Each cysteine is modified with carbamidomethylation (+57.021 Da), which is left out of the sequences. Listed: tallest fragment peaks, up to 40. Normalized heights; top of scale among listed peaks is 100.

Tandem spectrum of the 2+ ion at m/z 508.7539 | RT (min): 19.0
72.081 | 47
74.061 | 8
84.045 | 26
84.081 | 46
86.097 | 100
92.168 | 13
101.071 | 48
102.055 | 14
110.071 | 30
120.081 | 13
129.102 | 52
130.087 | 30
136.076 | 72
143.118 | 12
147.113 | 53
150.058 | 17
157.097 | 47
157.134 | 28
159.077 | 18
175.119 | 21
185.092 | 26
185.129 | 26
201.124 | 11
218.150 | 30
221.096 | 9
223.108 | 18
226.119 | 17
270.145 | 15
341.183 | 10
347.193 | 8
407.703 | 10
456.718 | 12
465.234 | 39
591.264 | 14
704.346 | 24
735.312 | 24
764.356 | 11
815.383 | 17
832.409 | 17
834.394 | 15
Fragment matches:
- E-H2O immonium, 84.045
- K-NH3 immonium, 84.081
- L/I immonium, 86.097
- Q immonium, 101.071
- E immonium, 102.055
- y1-H2O, 129.102
- y1-NH3, 130.087
- y1, 147.113
- a2, 157.097
- b2, 185.092
- y2-NH3, 201.124
- y2, 218.150
- int(PQ), 226.119
- y3, 347.193
- y7-H2O^2, 407.703
- y8-NH3^2, 456.718
- y8^2, 465.234
- y5, 591.264
- y6, 704.346
- y7-NH3, 815.383
- y7, 832.409
Call: SPQLEDEAK
Estimated confidence: very strong
Chemical formula: C42H69N11O18; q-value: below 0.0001; Protein: Proenkephalin-A (Penk, P22005); Position in protein: 197-205; Measured neutral mass: 1015.493 Da

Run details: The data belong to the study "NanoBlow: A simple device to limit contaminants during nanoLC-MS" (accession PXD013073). Sample source (organism): Mus musculus. The protein sample was treated with trypsin for digestion. MS2 spectra: HCD, acquired on Q Exactive.